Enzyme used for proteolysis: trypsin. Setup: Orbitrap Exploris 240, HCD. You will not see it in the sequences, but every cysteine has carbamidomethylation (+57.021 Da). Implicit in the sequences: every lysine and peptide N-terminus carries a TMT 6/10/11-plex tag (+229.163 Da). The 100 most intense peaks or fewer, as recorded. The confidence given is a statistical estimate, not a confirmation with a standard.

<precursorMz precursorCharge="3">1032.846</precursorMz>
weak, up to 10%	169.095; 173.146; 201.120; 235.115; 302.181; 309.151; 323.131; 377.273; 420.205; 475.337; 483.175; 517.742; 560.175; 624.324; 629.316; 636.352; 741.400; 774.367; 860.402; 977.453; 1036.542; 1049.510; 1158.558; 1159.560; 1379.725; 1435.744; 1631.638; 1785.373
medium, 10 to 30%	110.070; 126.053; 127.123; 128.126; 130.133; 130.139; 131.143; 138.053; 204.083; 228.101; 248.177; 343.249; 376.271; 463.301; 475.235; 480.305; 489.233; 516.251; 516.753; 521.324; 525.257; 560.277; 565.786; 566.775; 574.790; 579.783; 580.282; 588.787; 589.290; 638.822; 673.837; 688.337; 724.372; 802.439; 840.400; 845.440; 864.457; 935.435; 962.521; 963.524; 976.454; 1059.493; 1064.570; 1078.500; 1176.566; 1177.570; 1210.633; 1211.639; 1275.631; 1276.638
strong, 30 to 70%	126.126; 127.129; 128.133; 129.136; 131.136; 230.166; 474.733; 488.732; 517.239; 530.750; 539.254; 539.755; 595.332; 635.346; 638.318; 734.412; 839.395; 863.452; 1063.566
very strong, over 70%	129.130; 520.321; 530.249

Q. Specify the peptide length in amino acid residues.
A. It contains 25 residues.

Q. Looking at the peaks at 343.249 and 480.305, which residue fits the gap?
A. The observed gap, 137.056, agrees with the residue mass of histidine (H), 137.059.

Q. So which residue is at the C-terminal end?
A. Residue: lysine (K).

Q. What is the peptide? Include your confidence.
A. LHDEDHTVVASNNGPAFTVEVDGSK
Conf.: 0.99

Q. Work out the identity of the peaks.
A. 110.070 = immonium H, 126.126 = reporter ion, 127.123 = reporter ion, 127.129 = reporter ion, 128.126 = reporter ion, 128.133 = reporter ion, 129.130 = reporter ion, 129.136 = reporter ion, 130.133 = reporter ion, 130.139 = reporter ion, 131.136 = reporter ion, 131.143 = reporter ion, 169.095 = internal-PA, 201.120 = internal-TV, 230.166 = whole tag, 343.249 = b1+, 376.271 = y1+, 377.273 = y1+ iso1, 420.205 = b5++, 463.301 = y2+, 480.305 = b2+, 483.175 = internal-EDHT, 488.732 = b6++, 489.233 = b6++ iso1, 520.321 = y3+, 521.324 = y3+ iso1, 530.249 = b7-H2O++, 530.750 = b7-H2O++ iso1, 539.254 = b7++, 539.755 = b7++ iso1, 579.783 = b8-H2O++, 580.282 = b8-H2O++ iso1, 588.787 = b8++, 589.290 = b8++ iso1, 595.332 = b3+, 629.316 = b9-H2O++, 635.346 = y4+, 636.352 = y4+ iso1, 638.318 = b9++, 638.822 = b9++ iso1, 673.837 = b10++, 724.372 = b4+, 734.412 = y5+, 774.367 = b12++, 839.395 = b5+, 840.400 = b5+ iso1, 845.440 = y6-H2O+, 863.452 = y6+, 864.457 = y6+ iso1, 935.435 = b16-NH3++, 962.521 = y7+, 963.524 = y7+ iso1, 976.454 = b6+, 977.453 = b6+ iso1, 1059.493 = b7-H2O+, 1063.566 = y8+, 1064.570 = y8+ iso1, 1158.558 = b8-H2O+, 1159.560 = b8-H2O+ iso1, 1176.566 = b8+, 1177.570 = b8+ iso1, 1210.633 = y9+, 1211.639 = y9+ iso1, 1275.631 = b9+, 1276.638 = b9+ iso1, 1435.744 = y12+

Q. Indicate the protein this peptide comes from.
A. Propionyl-CoA carboxylase alpha chain, mitochondrial (Pcca, Q91ZA3), residues 561 to 585.

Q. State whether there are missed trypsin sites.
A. Missed sites: 0.

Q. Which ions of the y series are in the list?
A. y1, y2, y3, y4, y5, y6, y7, y8, y9 and y12.